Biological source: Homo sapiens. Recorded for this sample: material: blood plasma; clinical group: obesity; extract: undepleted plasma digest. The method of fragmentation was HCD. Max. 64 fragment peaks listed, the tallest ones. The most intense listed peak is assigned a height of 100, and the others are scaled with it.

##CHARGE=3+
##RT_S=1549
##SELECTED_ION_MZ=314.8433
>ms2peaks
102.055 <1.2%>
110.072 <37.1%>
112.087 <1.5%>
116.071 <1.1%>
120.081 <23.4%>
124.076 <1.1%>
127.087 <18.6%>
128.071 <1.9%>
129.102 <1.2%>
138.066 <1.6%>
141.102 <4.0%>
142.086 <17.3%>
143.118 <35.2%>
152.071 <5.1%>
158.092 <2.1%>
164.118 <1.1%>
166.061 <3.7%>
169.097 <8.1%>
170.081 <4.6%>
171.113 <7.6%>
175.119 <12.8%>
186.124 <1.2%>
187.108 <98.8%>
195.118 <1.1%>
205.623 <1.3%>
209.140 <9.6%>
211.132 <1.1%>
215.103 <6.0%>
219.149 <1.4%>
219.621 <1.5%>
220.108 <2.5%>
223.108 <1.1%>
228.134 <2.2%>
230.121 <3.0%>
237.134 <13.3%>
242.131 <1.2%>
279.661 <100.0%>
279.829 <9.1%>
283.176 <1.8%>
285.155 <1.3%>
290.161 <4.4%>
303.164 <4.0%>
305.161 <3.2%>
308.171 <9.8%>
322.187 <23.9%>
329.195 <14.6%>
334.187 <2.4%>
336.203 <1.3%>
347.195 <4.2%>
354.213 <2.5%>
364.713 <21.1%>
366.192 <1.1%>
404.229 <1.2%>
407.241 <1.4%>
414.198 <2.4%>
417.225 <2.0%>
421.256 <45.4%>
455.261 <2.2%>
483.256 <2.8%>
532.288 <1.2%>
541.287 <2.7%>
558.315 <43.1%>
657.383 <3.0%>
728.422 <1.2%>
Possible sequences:
1. N(deam)VAVHVFR - very high
Formula: C43H67N13O11
Precursor mass error: -0.2 ppm
Explained intensity: 80%
From protein: Transthyretin (TTR, P02766)
Species: Homo sapiens
Marked peaks:
  110.072 imm(H)
  112.087 imm(R-NH3)
  120.081 imm(F)
  143.118 internal VA-CO
  158.092 y1-NH3
  171.113 internal VA
  175.119 y1
  187.108 a2
  209.140 internal VH-CO
  211.132 y3(2+)
  215.103 b2
  237.134 internal VH
  279.661 y4(2+)
  305.161 y2-NH3
  308.171 internal AVH
  322.187 y2
  329.195 y5(2+)
  336.203 internal VHV
  364.713 y6(2+)
  404.229 y3-NH3
  407.241 internal VAVH
  421.256 y3
  541.287 y4-NH3
  558.315 y4
  657.383 y5
  728.422 y6